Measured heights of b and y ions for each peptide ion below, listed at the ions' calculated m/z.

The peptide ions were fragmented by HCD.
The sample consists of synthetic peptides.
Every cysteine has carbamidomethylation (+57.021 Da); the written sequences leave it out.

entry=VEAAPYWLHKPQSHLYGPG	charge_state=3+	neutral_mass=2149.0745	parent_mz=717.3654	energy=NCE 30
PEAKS
173.092 = 51% = y2
229.118 = 100% = b2
230.114 = 30% = y3
300.155 = 74% = b3
371.193 = 15% = b4
393.177 = 11% = y4
760.394 = 15% = y13^2
890.452 = 89% = y15^2
925.970 = 17% = y16^2
955.463 = 31% = y9
961.489 = 52% = y17^2
1026.010 = 10% = y18^2
1083.558 = 9% = y10
1220.617 = 17% = y11
1333.701 = 9% = y12
END

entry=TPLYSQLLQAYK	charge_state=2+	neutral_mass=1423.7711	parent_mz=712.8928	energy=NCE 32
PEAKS
147.113 = 23% = y1
199.108 = 53% = b2
310.176 = 27% = y2
312.192 = 62% = b3
381.213 = 29% = y3
475.255 = 18% = b4
509.272 = 30% = y4
557.301 = 1% = y9^2
562.287 = 4% = b5
622.356 = 33% = y5
662.369 = 29% = y11^2
690.346 = 7% = b6
735.440 = 24% = y6
803.430 = 12% = b7
863.499 = 18% = y7
916.514 = 7% = b8
950.531 = 100% = y8
1044.572 = 3% = b9
1113.594 = 93% = y9
1115.609 = 4% = b10
1226.678 = 41% = y10
1278.673 = 1% = b11
1323.731 = 2% = y11
END

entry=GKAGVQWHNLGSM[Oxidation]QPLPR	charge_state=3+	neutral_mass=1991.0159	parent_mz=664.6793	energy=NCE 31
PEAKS
175.119 = 12% = y1
186.124 = 94% = b2
241.658 = 2% = y4^2
257.161 = 31% = b3
272.172 = 32% = y2
314.182 = 8% = b4
385.256 = 12% = y3
413.251 = 11% = b5
432.727 = 13% = b8^2
482.309 = 74% = y4
489.749 = 45% = b9^2
541.309 = 7% = b6
546.291 = 12% = b10^2
574.802 = 7% = b11^2
610.367 = 17% = y5
618.318 = 3% = b12^2
633.325 = 36% = y11^2
691.835 = 3% = b13^2
726.364 = 19% = y12^2
727.389 = 15% = b7
757.403 = 12% = y6
790.394 = 11% = y13^2
839.928 = 8% = y14^2
844.435 = 19% = y7
860.933 = 7% = b16^2
864.448 = 15% = b8
868.438 = 42% = y15^2
901.456 = 66% = y8
903.957 = 100% = y16^2
978.490 = 2% = b9
1014.540 = 30% = y9
1091.574 = 3% = b10
1128.583 = 35% = y10
1265.642 = 19% = y11
1451.721 = 2% = y12
END

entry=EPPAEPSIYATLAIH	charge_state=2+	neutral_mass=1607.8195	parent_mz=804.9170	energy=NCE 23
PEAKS
156.077 = 5% = y1
227.103 = 4% = b2
269.161 = 2% = y2
324.155 = 1% = b3
340.198 = 3% = y3
395.193 = 2% = b4
453.282 = 1% = y4
524.235 = 5% = b5
543.303 = 8% = y10^2
554.330 = 3% = y5
607.824 = 2% = y11^2
621.288 = 1% = b6
625.367 = 4% = y6
691.869 = 27% = y13^2
740.396 = 8% = y14^2
788.430 = 11% = y7
821.404 = 1% = b8
901.514 = 2% = y8
984.467 = 1% = b9
988.546 = 2% = y9
1055.504 = 1% = b10
1085.599 = 100% = y10
1214.642 = 5% = y11
1269.636 = 1% = b12
1285.679 = 2% = y12
1340.673 = 1% = b13
1382.731 = 11% = y13
1453.757 = 2% = b14
END